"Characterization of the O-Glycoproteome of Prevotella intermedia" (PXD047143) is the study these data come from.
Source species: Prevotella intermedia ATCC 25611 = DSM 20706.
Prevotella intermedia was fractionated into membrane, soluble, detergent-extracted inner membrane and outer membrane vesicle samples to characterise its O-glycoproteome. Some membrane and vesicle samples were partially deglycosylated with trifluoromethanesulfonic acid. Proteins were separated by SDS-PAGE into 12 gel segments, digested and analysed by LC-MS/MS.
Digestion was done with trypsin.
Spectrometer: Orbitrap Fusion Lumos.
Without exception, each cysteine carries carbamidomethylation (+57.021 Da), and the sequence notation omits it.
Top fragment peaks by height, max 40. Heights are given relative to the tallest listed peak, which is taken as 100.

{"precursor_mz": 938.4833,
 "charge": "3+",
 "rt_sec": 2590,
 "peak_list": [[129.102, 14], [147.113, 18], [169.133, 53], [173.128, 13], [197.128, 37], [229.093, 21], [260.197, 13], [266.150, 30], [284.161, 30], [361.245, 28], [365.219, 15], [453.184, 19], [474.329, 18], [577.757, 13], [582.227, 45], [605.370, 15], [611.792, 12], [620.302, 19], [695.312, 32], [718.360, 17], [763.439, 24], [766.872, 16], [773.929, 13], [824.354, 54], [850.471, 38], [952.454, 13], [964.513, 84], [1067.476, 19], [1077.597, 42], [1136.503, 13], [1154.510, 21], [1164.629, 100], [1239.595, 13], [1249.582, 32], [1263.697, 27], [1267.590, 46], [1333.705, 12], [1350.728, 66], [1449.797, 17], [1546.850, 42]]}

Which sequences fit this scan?
NNSHELEKDSLPVSVSLNSGTMLTIK
Reliability: almost certain, 99%

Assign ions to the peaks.
129.102 (y1-H2O), 147.113 (y1), 169.133 (internal PV-CO), 197.128 (internal PV), 229.093 (b2), 260.197 (y2), 266.150 (internal PVS-H2O), 284.161 (internal PVS), 361.245 (y3), 453.184 (b4), 474.329 (y4), 577.757 (b10++), 582.227 (b5), 605.370 (y5), 695.312 (b6), 763.439 (y7), 766.872 (b14-H2O++), 773.929 (y15++), 824.354 (b7), 850.471 (y8), 952.454 (b8), 964.513 (y9), 1067.476 (b9), 1077.597 (y10), 1136.503 (b10-H2O), 1154.510 (b10), 1164.629 (y11), 1239.595 (a11), 1249.582 (b11-H2O), 1263.697 (y12), 1267.590 (b11), 1333.705 (y13-NH3), 1350.728 (y13), 1449.797 (y14), 1546.850 (y15)